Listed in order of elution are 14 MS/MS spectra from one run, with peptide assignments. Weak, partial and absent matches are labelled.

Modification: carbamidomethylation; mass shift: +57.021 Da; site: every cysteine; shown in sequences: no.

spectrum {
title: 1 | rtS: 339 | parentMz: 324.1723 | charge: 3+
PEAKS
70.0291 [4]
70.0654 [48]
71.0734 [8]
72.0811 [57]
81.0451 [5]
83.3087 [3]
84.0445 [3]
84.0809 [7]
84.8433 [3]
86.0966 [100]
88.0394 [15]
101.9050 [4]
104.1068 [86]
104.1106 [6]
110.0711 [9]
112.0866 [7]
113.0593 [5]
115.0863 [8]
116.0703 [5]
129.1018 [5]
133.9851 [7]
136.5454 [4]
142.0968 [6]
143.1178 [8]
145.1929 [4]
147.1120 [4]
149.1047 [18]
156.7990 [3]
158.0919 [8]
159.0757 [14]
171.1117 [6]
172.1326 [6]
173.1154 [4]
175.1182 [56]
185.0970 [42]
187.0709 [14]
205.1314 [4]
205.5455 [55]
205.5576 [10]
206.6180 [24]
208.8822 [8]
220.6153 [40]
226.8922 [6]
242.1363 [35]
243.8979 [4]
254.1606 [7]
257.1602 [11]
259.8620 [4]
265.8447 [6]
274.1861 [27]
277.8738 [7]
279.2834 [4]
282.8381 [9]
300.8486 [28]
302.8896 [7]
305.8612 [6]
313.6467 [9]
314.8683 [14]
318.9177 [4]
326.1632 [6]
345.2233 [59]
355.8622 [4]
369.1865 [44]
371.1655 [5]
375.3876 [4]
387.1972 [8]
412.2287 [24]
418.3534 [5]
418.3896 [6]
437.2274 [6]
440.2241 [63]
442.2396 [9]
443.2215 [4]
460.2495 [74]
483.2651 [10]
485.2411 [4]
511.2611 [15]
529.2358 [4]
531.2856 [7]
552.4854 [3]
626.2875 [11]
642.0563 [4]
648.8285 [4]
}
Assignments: 70.07 (imm P); 72.08 (imm V); 88.04 (imm D); 112.09 (imm R-NH3); 143.12 (AV-CO internal); 158.09 (y1-NH3); 159.08 (DA-CO internal); 171.11 (AV internal); 173.12 (y3++); 175.12 (y1); 185.10 (b3++); 187.07 (DA internal); 220.62 (b4++); 254.16 (b2); 257.16 (y2-NH3); 274.19 (y2); 313.65 (b6++); 345.22 (y3); 369.19 (b3); 412.23 (a4); 437.23 (y8++); 440.22 (b4); 442.24 (y4-H2O); 443.22 (y4-NH3); 460.25 (y4); 483.27 (a5); 511.26 (b5); 531.29 (y5); 626.29 (b6)
Proposed sequence: PRDAADAVR 99%
Mods: none
Precursor error: -4.2 ppm
Matched intensity: 54%
Protein match: Serine/arginine-rich splicing factor 3 (Srsf3, P84104)
Order not fixed by the main ion series: none

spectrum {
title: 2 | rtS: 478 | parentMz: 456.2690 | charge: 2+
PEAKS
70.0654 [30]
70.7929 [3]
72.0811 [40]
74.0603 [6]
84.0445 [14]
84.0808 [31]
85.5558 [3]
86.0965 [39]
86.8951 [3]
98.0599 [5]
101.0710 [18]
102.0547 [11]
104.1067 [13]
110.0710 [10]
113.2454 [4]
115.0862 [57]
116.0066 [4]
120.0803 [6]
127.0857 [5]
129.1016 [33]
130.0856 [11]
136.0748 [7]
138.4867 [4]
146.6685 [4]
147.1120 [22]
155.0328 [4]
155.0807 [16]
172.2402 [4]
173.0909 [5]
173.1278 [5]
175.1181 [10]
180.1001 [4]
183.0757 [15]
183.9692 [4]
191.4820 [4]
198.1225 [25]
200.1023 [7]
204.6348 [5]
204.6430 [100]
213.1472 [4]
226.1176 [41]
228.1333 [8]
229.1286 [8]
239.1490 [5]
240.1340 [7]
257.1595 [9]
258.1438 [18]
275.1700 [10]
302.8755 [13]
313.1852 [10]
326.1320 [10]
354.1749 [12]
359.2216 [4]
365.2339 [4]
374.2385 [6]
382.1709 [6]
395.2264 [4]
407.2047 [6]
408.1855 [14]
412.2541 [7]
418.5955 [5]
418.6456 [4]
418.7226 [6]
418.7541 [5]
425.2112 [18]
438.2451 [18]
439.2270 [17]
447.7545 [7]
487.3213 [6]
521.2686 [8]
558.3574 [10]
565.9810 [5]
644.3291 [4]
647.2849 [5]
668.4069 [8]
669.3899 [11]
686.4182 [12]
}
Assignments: 70.07 (a1); 72.08 (imm V); 84.04 (imm Q-NH3); 84.08 (imm K-NH3); 86.10 (imm L/I); 98.06 (b1); 101.07 (imm Q); 129.10 (y1-H2O); 130.09 (y1-NH3); 147.11 (y1); 198.12 (a2); 226.12 (b2); 257.16 (y2-H2O); 258.14 (y2-NH3); 275.17 (y2); 313.19 (QAL internal); 354.17 (b3); 374.24 (y3); 407.20 (b4-H2O); 408.19 (b4-NH3); 412.25 (QALV internal); 425.21 (b4); 447.75 (parent-NH3++); 487.32 (y4); 521.27 (b5-NH3); 558.36 (y5); 669.39 (y6-NH3); 686.42 (y6)
Proposed sequence: (+26)-AQQALVQK 90%
Mods: an acetaldehyde adduct on the N-terminus
Precursor error: -0.2 ppm
Matched intensity: 50%
Protein match: ATP synthase peripheral stalk subunit b, mitochondrial (Atp5pb, Q9CQQ7)
Order not fixed by the main ion series: none

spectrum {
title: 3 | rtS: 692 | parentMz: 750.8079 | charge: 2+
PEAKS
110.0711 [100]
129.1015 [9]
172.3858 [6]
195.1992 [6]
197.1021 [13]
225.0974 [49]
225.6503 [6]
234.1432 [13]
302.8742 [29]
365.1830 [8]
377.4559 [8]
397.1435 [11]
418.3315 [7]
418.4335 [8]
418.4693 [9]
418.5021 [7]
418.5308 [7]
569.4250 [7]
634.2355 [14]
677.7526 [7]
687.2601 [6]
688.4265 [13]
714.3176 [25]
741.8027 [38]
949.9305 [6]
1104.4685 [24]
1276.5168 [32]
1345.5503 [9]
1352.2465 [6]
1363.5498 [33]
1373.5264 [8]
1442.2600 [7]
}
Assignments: 110.07 (imm H); 129.10 (y1-H2O); 197.10 (a2); 225.10 (b2); 234.14 (y2); 365.18 (y3); 397.14 (b4); 634.24 (b13++); 677.75 (b14++); 741.80 (parent-H2O++); 1104.47 (y11); 1276.52 (y13); 1345.55 (y14-H2O); 1363.55 (y14)
Proposed sequence: HSGDFGADAQGAMSK + a sodium ion in place of a proton (+21.982 Da) (site open) 40%

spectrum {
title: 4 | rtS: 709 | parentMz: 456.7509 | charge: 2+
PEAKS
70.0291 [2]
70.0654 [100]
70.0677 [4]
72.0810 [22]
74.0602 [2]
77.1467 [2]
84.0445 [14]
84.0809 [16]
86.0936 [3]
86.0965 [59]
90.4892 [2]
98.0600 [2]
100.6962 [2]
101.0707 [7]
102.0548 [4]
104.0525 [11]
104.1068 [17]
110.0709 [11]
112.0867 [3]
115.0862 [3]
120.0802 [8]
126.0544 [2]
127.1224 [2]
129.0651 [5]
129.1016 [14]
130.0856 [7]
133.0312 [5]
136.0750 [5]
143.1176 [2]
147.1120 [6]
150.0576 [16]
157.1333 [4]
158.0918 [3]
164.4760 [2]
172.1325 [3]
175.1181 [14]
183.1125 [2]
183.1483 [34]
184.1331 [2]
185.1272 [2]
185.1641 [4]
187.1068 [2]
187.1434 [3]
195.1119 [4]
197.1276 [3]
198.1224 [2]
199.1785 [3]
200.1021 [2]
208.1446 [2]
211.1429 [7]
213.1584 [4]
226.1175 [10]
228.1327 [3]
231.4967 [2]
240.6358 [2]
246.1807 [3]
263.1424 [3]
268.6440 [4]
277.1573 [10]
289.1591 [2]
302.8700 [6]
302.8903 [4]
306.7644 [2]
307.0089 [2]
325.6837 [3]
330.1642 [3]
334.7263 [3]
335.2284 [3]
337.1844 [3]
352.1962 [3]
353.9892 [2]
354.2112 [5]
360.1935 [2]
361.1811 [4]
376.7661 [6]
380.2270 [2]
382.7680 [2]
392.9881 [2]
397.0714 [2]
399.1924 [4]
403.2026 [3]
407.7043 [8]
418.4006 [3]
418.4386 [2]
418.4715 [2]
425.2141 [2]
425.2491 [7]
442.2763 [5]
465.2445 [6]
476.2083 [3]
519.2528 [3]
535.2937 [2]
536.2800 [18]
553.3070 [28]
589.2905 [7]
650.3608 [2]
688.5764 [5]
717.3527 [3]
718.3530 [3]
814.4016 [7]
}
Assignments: nothing assigned
Proposed sequence: not identified

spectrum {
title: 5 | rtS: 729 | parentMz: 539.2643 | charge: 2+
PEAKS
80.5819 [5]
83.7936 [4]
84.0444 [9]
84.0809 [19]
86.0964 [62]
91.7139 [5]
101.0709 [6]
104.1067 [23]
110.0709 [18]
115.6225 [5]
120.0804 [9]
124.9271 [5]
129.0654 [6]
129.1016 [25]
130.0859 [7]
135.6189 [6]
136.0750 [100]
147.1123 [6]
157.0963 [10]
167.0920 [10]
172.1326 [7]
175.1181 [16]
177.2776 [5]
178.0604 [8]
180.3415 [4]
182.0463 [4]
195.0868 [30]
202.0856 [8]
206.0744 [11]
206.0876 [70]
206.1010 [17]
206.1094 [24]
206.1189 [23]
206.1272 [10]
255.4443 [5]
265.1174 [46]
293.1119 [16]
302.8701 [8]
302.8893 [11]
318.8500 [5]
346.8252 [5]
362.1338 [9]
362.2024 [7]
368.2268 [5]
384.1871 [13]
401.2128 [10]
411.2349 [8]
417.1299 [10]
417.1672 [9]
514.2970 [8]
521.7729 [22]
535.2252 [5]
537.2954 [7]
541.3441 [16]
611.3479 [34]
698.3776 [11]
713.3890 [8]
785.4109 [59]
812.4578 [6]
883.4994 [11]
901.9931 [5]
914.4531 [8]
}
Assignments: 84.04 (imm E-H2O); 86.10 (imm L/I); 136.08 (imm Y); 175.12 (y1); 265.12 (a2); 293.11 (b2); 362.13 (b3-H2O); 384.19 (y3-NH3); 401.21 (y3); 514.30 (y4); 611.35 (y5); 698.38 (y6); 785.41 (y7); 914.45 (y8)
Proposed sequence: YESSPLPQ(deam)R 95%
Mods: deamidation on Q8
Precursor error: +0.2 ppm
Matched intensity: 42%
Protein match: Transmembrane protein 126A (Tmem126a, Q9D8Y1)
Order not fixed by the main ion series: P7-Q8

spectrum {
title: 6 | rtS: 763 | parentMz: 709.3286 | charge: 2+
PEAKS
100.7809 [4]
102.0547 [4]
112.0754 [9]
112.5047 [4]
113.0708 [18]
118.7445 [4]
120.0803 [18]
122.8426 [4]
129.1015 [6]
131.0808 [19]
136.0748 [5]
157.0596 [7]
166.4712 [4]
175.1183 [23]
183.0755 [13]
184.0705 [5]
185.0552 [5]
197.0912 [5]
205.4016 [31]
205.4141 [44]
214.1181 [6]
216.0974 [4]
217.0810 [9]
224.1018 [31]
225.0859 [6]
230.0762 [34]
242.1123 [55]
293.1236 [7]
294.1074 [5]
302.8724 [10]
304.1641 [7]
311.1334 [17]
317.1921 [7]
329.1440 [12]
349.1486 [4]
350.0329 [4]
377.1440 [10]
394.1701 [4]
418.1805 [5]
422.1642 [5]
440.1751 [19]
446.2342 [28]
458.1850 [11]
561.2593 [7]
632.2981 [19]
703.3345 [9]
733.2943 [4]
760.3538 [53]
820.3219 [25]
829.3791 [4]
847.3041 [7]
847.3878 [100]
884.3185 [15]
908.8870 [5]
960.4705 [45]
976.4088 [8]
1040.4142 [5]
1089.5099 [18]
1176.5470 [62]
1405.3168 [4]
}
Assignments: 102.05 (imm E); 175.12 (y1); 214.12 (a2); 216.10 (QS internal); 217.08 (SE internal); 224.10 (b2-H2O); 225.09 (b2-NH3); 242.11 (b2); 311.13 (b3-H2O); 317.19 (y3); 329.14 (b3); 440.18 (b4-H2O); 446.23 (y4); 458.19 (b4); 561.26 (y5); 632.30 (y6); 703.33 (y7); 760.35 (y8); 829.38 (y9-H2O); 847.39 (y9); 960.47 (y10); 1089.51 (y11); 1176.55 (y12)
Proposed sequence: (ac)-AQSELSGAADEAAR 70%

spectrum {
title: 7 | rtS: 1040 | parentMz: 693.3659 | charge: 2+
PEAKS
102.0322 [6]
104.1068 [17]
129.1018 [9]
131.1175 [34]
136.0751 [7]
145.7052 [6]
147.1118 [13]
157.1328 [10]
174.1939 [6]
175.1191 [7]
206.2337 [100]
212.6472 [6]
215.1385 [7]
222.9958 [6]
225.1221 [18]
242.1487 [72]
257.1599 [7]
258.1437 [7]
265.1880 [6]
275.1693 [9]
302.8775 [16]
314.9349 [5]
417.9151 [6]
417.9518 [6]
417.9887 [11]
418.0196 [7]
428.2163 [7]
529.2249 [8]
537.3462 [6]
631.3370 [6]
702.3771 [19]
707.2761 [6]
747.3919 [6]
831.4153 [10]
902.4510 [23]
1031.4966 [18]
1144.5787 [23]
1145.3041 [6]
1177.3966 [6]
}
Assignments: 129.10 (y1-H2O); 147.11 (y1); 225.12 (b2-NH3); 242.15 (b2); 257.16 (y2-H2O); 258.14 (y2-NH3); 275.17 (y2); 631.34 (y5); 702.38 (y6); 831.42 (y7); 902.45 (y8); 1031.50 (y9); 1144.58 (y10)
Proposed sequence: LQLEAQ(deam)AQEVQK 99%
Mods: deamidation on Q6
Precursor error: -1.8 ppm
Matched intensity: 43%
Protein match: Small ribosomal subunit protein mS26 (Mrps26, Q80ZS3)
Order not fixed by the main ion series: L1-Q2, Q8-V10

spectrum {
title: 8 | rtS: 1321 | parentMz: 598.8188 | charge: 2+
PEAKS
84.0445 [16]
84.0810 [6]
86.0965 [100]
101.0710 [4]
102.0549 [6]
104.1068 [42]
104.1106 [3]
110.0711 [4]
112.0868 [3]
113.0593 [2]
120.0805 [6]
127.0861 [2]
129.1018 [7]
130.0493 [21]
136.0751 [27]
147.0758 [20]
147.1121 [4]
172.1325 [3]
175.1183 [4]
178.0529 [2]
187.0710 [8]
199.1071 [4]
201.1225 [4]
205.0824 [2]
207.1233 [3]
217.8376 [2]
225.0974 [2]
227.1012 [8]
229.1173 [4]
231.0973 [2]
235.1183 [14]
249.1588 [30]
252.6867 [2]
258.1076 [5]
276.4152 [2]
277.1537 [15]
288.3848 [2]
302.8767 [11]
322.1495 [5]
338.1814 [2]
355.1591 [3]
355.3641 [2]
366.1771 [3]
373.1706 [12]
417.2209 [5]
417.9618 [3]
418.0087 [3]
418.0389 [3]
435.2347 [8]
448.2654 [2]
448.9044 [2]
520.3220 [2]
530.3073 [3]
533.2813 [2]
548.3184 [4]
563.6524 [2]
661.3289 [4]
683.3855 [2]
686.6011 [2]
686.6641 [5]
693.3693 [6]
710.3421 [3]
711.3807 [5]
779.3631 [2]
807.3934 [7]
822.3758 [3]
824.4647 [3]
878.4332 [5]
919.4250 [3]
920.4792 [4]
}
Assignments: 84.04 (imm Q-NH3); 86.10 (imm L/I); 101.07 (imm Q); 110.07 (imm H); 130.05 (y1-NH3); 136.08 (imm Y); 147.08 (y1); 199.11 (PQ(deam)-CO internal); 201.12 (SL internal); 207.12 (PH-CO internal); 225.10 (HS internal); 227.10 (PQ(deam) internal); 235.12 (PH internal); 249.16 (a2); 258.11 (y2-H2O); 277.15 (b2); 322.15 (PHS internal); 338.18 (HSL internal); 355.16 (y3-H2O); 373.17 (y3); 435.23 (LPHS internal); 661.33 (PHSLPQ(deam) internal); 683.39 (a6); 693.37 (b6-H2O); 710.34 (y6); 711.38 (b6); 807.39 (y7); 824.46 (b7); 920.48 (y8)
Proposed sequence: IYLPHSLPQ(deam)Q 85%; else IYLPHSLPQQ(deam) 10%
The peaks do not settle the modification site.
Mods: deamidation on Q9
Precursor error: -0.6 ppm
Matched intensity: 65%
Order not fixed by the main ion series: I1-Y2, H5-S6, P8-Q9

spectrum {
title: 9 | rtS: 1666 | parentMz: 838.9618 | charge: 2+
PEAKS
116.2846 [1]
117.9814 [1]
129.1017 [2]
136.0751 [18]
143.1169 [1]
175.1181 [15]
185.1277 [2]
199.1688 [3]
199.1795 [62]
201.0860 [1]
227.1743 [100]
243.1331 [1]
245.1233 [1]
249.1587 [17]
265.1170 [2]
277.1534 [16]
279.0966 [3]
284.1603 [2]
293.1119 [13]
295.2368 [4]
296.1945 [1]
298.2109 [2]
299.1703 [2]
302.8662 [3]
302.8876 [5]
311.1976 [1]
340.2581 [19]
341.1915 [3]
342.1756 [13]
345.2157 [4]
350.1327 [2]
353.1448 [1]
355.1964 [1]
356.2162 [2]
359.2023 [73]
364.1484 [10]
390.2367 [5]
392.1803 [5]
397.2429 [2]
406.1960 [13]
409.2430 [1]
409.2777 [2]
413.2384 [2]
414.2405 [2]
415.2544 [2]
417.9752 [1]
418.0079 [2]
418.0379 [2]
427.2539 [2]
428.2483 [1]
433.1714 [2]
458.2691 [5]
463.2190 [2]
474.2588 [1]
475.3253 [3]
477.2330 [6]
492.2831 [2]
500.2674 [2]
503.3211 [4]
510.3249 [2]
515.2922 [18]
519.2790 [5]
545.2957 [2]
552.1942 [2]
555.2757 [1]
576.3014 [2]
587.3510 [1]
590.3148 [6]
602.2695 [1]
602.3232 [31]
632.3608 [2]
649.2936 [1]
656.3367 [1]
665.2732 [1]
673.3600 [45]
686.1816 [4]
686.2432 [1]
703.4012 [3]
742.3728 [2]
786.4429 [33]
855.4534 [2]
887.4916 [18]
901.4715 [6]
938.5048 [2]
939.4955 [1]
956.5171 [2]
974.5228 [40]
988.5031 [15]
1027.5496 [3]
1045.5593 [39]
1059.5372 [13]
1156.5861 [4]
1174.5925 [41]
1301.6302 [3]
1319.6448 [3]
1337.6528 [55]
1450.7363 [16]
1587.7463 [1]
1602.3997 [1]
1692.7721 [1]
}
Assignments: 136.08 (imm Y); 175.12 (y1); 199.18 (a2); 227.17 (b2); 243.13 (LE internal); 245.12 (y2-NH3); 249.16 (IY-CO internal); 277.15 (IY internal); 284.16 (VPS internal); 340.26 (b3); 341.19 (y3-H2O); 342.18 (y3-NH3); 355.20 (TGVP internal); 359.20 (y3); 390.24 (LIY internal); 458.27 (y4); 475.33 (a4); 503.32 (b4); 515.29 (y5); 1156.59 (y12-H2O); 1174.59 (y12); 1319.64 (y13-H2O); 1337.65 (y13); 1450.74 (y14)
Proposed sequence: LLIYGATSLETGVPSR 40%

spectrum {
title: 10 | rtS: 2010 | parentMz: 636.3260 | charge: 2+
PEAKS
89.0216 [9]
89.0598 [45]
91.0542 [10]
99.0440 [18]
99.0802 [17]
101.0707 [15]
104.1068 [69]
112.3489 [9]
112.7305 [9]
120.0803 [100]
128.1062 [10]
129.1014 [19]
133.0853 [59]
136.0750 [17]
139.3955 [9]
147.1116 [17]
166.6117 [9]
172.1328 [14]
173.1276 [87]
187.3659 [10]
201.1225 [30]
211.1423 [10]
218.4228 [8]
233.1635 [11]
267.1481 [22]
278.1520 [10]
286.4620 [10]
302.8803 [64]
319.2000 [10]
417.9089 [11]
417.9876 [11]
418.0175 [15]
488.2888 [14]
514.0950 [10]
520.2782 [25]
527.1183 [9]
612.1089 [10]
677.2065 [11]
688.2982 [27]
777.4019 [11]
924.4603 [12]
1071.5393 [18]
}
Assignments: 120.08 (imm F); 129.10 (y1-H2O); 147.11 (y1); 173.13 (a2); 201.12 (b2); 278.15 (y2); 488.29 (y4); 777.40 (y6); 924.46 (y7); 1071.54 (y8)
Proposed sequence: TVFFW(diox)APIMK 80%; else TVFFWAPIM(diox)K 5%
The peaks do not settle the modification site.
Protein match: Mitochondrial pyruvate carrier 2 (Mpc2, Q9D023)

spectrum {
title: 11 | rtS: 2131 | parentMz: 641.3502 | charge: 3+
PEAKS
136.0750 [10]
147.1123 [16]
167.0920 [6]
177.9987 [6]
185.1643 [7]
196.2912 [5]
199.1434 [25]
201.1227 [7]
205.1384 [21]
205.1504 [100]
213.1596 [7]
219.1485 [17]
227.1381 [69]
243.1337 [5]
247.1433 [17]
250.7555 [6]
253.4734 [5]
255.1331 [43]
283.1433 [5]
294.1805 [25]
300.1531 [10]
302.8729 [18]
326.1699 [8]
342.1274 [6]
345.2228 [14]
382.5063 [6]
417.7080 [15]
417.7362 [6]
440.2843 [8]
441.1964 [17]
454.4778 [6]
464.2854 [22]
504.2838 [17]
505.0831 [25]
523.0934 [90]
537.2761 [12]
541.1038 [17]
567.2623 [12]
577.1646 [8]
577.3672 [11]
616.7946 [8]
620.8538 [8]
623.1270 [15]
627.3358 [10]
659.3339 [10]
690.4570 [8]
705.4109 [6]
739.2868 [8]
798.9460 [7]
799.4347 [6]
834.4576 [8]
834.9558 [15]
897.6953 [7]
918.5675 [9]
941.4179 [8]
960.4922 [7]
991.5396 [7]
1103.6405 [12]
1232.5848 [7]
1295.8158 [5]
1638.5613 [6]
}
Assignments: 147.11 (y1); 227.14 (a2); 255.13 (b2); 294.18 (y2); 300.15 (ADL internal); 326.17 (b3); 441.20 (b4); 464.29 (y4); 567.26 (b11++); 577.37 (y5); 616.79 (b12++); 620.85 (y11++); 690.46 (y6); 834.46 (y16++); 834.96 (y16++ 13C); 918.57 (y8); 1103.64 (y10); 1232.58 (b12)
Proposed sequence: (+26)-VEADLAGHGQEVLIGLFK 80%

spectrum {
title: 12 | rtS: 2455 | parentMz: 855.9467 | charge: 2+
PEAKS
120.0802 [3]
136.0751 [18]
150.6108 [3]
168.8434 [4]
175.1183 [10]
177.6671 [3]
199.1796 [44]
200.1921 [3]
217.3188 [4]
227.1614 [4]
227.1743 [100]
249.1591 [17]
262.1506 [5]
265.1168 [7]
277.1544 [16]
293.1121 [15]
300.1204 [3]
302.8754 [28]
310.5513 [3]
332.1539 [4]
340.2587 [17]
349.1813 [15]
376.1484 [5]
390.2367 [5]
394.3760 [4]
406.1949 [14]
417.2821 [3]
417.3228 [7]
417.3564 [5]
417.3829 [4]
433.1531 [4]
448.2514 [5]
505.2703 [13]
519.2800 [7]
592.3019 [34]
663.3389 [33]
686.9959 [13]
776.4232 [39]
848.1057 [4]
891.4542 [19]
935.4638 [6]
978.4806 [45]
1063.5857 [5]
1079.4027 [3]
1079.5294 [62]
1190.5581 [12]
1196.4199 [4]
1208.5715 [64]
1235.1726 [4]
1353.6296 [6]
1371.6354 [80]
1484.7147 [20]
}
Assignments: 136.08 (imm Y); 175.12 (y1); 199.18 (a2); 227.17 (b2); 249.16 (IY-CO internal); 262.15 (y2); 277.15 (IY internal); 332.15 (y3-NH3); 340.26 (b3); 349.18 (y3); 390.24 (LIY internal); 448.25 (y4); 505.27 (y5); 592.30 (y6); 1190.56 (y12-H2O); 1208.57 (y12); 1353.63 (y13-H2O); 1371.64 (y13); 1484.71 (y14)
Proposed sequence: LLIYSTSNLNSGVSSR 75%

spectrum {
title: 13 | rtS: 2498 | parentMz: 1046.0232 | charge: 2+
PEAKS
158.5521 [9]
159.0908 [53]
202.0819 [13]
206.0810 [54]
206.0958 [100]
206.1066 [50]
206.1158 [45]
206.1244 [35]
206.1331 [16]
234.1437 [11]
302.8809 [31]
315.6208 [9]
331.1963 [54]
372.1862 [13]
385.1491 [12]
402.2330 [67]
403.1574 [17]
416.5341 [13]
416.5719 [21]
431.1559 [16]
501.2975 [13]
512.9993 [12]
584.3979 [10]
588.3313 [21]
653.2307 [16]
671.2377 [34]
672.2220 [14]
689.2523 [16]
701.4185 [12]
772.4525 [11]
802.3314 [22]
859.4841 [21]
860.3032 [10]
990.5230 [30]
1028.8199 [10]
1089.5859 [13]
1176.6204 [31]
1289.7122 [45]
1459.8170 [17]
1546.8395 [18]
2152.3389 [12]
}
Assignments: 159.09 (imm W); 202.08 (NS internal); 234.14 (y2); 331.20 (y3); 372.19 (NSGI internal); 402.23 (y4); 403.16 (a3); 431.16 (b3); 501.30 (y5); 588.33 (y6); 671.24 (b6-H2O); 672.22 (b6-NH3); 689.25 (b6); 701.42 (y7); 772.45 (y8); 802.33 (b7); 859.48 (y9); 990.52 (y10); 1089.59 (y11); 1176.62 (y12); 1289.71 (y13); 1459.82 (y15); 1546.84 (y16)
Proposed sequence: (ac)-DSWNSGIISVMSALSVAPSK 70%

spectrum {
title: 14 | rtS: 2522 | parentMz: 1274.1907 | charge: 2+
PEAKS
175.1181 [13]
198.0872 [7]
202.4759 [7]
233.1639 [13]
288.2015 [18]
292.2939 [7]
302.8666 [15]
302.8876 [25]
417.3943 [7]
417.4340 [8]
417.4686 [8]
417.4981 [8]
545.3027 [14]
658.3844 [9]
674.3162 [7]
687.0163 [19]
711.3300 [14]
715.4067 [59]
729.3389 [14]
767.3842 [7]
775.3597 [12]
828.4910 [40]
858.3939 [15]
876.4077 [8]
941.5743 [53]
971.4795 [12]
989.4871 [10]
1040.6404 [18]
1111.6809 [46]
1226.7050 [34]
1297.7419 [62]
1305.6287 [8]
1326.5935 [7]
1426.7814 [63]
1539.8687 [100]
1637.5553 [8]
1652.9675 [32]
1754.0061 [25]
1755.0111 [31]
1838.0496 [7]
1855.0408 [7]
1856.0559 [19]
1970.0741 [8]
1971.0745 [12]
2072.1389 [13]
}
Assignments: 175.12 (y1); 233.16 (a2); 288.20 (y2); 545.30 (y4); 658.38 (y5); 674.32 (b7-H2O); 715.41 (y6); 775.36 (b8-H2O); 828.49 (y7); 876.41 (b9-H2O); 941.57 (y8); 989.49 (b10-H2O); 1040.64 (y9); 1111.68 (y10); 1226.71 (y11); 1297.74 (y12); 1426.78 (y13); 1539.87 (y14); 1754.01 (y16); 1755.01 (y16 13C); 1855.04 (y17); 1856.06 (y17 13C); 1970.07 (y18); 1971.07 (y18 13C)
Proposed sequence: FLGGTTDTTILEADAVLLGLQEIR picked at isotope +1 99%
Mods: none
Matched intensity: 73%
Protein match: Small ribosomal subunit protein bS1m (Mrps28, Q9CY16)
Order not fixed by the main ion series: F1-T6, T9-I10, Q21-E22

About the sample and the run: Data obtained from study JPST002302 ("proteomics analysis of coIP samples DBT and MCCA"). Organism: Mus musculus. Digest: trypsin. Instrument = Q Exactive; fragmentation = HCD.